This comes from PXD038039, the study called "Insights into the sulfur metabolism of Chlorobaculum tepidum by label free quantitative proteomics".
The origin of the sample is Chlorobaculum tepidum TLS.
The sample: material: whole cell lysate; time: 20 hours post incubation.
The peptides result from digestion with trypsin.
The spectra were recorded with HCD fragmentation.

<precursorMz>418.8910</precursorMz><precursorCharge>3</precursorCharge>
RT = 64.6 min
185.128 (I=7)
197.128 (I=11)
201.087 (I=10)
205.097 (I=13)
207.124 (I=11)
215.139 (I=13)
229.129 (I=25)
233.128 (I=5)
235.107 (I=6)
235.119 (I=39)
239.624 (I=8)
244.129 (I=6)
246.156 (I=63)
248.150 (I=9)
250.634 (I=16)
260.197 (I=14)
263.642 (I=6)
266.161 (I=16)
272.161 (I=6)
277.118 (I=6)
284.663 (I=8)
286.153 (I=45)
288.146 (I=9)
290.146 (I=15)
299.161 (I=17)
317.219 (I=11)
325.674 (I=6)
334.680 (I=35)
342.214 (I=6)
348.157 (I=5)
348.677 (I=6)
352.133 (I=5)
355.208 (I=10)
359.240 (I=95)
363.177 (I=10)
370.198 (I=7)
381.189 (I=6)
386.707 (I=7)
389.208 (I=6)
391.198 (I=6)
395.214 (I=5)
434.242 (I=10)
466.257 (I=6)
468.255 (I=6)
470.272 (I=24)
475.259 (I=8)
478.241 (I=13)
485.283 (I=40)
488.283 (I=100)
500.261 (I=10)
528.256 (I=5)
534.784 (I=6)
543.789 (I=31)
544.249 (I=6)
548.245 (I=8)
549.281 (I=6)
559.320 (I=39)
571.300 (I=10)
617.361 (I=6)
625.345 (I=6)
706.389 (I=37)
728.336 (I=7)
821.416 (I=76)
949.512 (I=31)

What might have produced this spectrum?
APHKDFAEIAR
Match probability: 0.99

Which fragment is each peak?
246.156 (y2) | 359.240 (y3) | 488.283 (y4) | 559.320 (y5) | 706.389 (y6) | 821.416 (y7) | 949.512 (y8) | 475.259 (y8++) | 543.789 (y9++) | 395.214 (y10+++) | 549.281 (b5) | 348.677 (b6++) | 229.129 (y2-NH3) | 342.214 (y3-NH3) | 470.272 (y4-H2O) | 466.257 (y8-H2O++) | 534.784 (y9-H2O++) | 288.146 (b3-H2O) | 185.128 (internal IA) | 201.087 (internal AE) | 207.124 (internal PH-CO) | 235.119 (internal PH) | 244.129 (internal KD) | 266.161 (internal HK) | 348.157 (internal FAE) | 381.189 (internal HKD) | 391.198 (internal KDF) | 478.241 (internal PHKD) | 528.256 (internal HKDF)